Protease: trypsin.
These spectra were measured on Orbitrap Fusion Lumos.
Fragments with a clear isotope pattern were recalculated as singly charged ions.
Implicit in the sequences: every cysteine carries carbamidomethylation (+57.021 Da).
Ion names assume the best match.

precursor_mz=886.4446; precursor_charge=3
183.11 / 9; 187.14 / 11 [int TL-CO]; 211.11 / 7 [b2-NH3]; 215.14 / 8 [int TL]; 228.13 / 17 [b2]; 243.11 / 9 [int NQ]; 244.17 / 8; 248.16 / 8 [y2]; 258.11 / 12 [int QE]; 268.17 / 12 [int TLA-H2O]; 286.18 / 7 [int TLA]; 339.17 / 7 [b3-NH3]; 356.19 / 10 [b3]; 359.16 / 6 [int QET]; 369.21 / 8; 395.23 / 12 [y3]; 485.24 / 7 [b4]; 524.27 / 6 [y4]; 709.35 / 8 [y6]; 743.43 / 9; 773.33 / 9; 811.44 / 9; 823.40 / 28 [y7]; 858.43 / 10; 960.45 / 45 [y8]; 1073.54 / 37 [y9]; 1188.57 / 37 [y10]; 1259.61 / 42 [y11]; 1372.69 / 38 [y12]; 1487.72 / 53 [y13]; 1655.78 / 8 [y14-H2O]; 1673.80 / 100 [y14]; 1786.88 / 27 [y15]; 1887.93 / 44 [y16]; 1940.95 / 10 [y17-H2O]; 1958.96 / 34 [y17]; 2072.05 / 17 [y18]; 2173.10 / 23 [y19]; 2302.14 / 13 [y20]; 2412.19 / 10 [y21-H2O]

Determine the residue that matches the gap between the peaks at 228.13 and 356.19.
It works out to 128.06, which fits glutamine (Q) (residue mass 128.06).

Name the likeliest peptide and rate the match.
1. LNQETLATIWDLADIHNNAEFTK (0.99)

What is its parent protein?
EH domain-containing and endocytosis protein 1 (EDE1, P34216), residues 310 to 332.

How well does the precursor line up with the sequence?
-0.5 ppm, based on a calculated m/z of 886.4450.

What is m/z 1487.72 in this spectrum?
The ion y13 accounts for m/z 1487.72: the last 13 residues (DLADIHNNAEFTK), charge 1+.

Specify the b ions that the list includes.
b2, b3 and b4.